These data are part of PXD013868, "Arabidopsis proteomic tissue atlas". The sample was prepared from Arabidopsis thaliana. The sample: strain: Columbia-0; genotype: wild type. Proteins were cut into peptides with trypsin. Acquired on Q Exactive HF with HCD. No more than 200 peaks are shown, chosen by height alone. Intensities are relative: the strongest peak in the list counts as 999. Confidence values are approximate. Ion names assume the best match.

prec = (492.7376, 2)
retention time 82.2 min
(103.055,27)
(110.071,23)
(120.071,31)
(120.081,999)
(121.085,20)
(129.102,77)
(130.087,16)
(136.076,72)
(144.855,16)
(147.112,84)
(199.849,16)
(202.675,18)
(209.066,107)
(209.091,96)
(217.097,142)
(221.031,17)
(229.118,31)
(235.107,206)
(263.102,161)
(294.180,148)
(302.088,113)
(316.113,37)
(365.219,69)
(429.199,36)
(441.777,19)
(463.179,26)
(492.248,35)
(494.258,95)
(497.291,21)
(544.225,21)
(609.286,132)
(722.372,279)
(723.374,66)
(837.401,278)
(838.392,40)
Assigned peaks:
- y1 +K, 147.112
- y2 +F, 294.180
- y3 +A, 365.219
- y5 +DE, 609.286
- y6 +L, 722.372
- y7 +D, 837.401
- b2 +FD, 263.102
- y1-H2O, 129.102
- y1-NH3, 130.087
- a2, 235.107
- DL internal, 229.118
- DEA internal, 316.113
- LDEA internal, 429.199
- DEAF internal, 463.179
- imm(F), 120.081
- imm(F) M+1, 121.085
- y6 M+1, 723.374
Proposed peptides:
#1 FDLDEAFK (secure, 99%)
Mods: none
Elemental formula: C46H65N9O15
Calculated mass: 983.4600 Da
Error: +0.6 ppm
Share of listed intensity explained: 75%
Backbone bonds with an ion: 6 of 7
Observed mass: 983.461 Da